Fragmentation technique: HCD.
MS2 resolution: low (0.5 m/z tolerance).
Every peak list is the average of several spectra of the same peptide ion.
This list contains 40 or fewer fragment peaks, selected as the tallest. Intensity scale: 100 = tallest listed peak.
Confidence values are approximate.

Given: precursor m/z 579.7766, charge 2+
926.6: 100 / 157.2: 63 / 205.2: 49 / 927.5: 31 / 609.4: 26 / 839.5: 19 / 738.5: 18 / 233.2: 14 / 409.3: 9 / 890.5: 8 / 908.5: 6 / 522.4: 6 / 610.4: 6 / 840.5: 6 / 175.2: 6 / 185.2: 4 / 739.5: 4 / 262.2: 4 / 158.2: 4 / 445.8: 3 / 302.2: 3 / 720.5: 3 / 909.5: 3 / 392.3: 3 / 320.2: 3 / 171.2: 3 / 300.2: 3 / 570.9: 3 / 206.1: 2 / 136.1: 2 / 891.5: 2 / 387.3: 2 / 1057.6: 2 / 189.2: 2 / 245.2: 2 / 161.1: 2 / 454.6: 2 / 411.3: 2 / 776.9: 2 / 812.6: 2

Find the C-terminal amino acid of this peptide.
Arginine [R].

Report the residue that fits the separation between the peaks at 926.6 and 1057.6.
Gap: 131.0 | Match: methionine (M) | Residue mass: 131.0

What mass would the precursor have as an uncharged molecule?
Mass (neutral) 1157.539 Da, computed as (m/z − 1.00728) × 2.

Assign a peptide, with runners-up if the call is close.
1) TMSTESIFSR, probability 99%

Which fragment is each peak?
- 157.2: y1-H2O
- 175.2: y1
- 205.2: a2
- 233.2: b2
- 245.2: y2-NH3
- 262.2: y2
- 302.2: b3-H2O
- 320.2: b3
- 392.3: y3-NH3
- 409.3: y3
- 522.4: y4
- 570.9: precursor-H2O++
- 609.4: y5
- 610.4: y5 M+1
- 720.5: y6-H2O
- 738.5: y6
- 739.5: y6 M+1
- 839.5: y7
- 840.5: y7 M+1
- 908.5: y8-H2O
- 926.6: y8
- 927.5: y8 M+1
- 1057.6: y9

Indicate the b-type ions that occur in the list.
b2 and b3.